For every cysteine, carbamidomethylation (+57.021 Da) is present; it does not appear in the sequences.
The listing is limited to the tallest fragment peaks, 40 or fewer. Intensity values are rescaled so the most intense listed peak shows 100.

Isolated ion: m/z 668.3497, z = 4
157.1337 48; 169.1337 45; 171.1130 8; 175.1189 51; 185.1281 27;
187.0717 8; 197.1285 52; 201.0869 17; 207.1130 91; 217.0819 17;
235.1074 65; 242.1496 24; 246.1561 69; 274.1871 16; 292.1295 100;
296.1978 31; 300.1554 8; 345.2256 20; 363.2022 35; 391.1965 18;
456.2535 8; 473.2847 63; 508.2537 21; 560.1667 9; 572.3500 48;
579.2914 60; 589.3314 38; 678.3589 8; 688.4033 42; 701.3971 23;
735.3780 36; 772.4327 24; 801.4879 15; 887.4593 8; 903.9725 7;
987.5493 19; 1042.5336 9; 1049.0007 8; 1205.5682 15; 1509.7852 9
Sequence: SFGVPVVVAINHFVTDTDAEVQAVR (almost certain, 99%)
Calculated mass: 2669.3813 Da; Share of listed intensity explained: 69%; Bond coverage: 12 of 24; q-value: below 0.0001; Neutral mass: 2669.370 Da; Stretches of unproven order: S1-F2, P5-V6, V7-T17
Fragment assignments: [(175.1189, "y1"), (274.1871, "y2"), (345.2256, "y3"), (473.2847, "y4"), (572.3500, "y5"), (701.3971, "y6"), (772.4327, "y7"), (887.4593, "y8"), (1042.5336, "y19++"), (235.1074, "b2"), (292.1295, "b3"), (391.1965, "b4"), (456.2535, "y4-NH3"), (207.1130, "a2"), (363.2022, "a4"), (157.1337, "int(AI-CO)"), (169.1337, "int(VP-CO)"), (171.1130, "int(VA)"), (185.1281, "int(AI)"), (187.0717, "int(DA)"), (197.1285, "int(VP)"), (201.0869, "int(AE)"), (217.0819, "int(TD)"), (296.1978, "int(VPV)"), (300.1554, "int(AEV)")]

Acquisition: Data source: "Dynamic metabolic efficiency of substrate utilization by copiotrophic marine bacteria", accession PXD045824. The study's record names Alteromonas macleodii and Ruegeria pomeroyi DSS-3. Experimental condition: strain: DSS-3; material: cells; medium: acetate. Protease used: trypsin. Mass spectrometer used: Orbitrap Fusion.